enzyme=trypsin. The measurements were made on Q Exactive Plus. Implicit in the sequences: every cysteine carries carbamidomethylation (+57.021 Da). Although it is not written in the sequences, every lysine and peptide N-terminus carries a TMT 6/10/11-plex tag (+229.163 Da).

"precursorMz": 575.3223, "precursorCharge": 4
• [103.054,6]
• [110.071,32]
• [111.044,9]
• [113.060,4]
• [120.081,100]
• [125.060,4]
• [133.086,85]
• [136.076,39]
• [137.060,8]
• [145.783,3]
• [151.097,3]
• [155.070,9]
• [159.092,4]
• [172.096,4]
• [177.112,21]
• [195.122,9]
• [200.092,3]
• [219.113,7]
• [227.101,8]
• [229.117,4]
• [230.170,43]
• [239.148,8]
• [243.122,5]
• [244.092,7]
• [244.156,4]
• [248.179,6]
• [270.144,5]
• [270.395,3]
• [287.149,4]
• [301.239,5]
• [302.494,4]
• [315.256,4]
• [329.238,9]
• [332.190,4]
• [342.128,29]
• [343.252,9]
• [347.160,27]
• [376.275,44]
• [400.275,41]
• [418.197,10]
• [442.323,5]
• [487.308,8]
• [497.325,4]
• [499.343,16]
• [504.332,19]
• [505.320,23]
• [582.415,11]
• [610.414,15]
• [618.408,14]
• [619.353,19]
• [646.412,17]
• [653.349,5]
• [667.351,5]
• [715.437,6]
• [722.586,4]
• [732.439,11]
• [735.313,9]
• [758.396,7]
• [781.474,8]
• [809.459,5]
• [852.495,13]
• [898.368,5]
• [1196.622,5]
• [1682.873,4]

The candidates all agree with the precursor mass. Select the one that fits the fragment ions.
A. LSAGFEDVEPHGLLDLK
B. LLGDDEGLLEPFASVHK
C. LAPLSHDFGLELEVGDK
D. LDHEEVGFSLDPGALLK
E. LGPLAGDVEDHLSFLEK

(E)

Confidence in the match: near certain
Interpreted peaks: 120.081 (immonium F); 376.275 (y1); 230.170 (intact tag); 400.275 (b2); 110.071 (immonium H); 505.320 (y2); 610.414 (b4); 618.408 (y3); 852.495 (y5); 582.415 (a4); 343.252 (b1); 487.308 (y2-H2O); 244.092 (internal-AGD); 758.396 (b13-H2O^2+); 667.351 (b11^2+); 1196.622 (b10); 497.325 (b3); 315.256 (a1); 244.156 (y2-H2O^2+)